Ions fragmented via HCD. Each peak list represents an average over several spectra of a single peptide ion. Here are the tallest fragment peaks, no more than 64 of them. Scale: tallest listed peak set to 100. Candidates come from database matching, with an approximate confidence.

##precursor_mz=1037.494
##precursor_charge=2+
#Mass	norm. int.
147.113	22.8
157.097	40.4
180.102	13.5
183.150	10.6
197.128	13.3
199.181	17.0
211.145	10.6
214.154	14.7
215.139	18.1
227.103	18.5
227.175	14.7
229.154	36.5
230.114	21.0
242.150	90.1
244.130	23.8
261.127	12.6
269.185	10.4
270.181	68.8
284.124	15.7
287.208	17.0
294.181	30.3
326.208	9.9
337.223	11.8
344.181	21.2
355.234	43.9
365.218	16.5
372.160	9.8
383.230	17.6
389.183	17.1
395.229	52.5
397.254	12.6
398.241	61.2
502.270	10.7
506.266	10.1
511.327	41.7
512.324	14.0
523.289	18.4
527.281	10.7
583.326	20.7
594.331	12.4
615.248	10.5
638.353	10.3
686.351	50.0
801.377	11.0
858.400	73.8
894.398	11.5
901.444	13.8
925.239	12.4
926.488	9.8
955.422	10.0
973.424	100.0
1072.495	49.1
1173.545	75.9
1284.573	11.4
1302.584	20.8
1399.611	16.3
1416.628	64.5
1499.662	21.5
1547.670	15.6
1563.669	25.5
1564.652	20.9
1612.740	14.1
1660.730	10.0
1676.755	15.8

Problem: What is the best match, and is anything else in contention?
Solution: (+43.01)-LIQLM(+15.99)NETVDGDYQTFK
Chance of being right: 99%

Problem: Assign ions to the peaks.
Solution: 147.113 y1, 157.097 b1, 214.154 IQ-CO internal, 230.114 QT internal, 242.150 IQ internal, 261.127 LM(+15.99) internal, 270.181 b2, 294.181 y2, 355.234 IQL internal, 389.183 QLM(+15.99) internal, 395.229 y3, 398.241 b3, 502.270 IQLM(+15.99) internal, 506.266 y4-NH3, 511.327 b4, 512.324 b4 M+1, 523.289 y4, 686.351 y5, 801.377 y6, 858.400 y7, 894.398 y15-NH3++, 901.444 b7, 955.422 y8-H2O, 973.424 y8, 1072.495 y9, 1173.545 y10, 1284.573 y11-H2O, 1302.584 y11, 1399.611 y12-NH3, 1416.628 y12, 1499.662 y13-CH4SO, 1563.669 y13, 1564.652 y13 M+1, 1612.740 y14-CH4SO, 1676.755 y14

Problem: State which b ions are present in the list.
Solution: b1, b2, b3, b4 and b7.

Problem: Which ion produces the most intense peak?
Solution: m/z 973.424, ion y8, the last 8 residues (DGDYQTFK), charge 1+.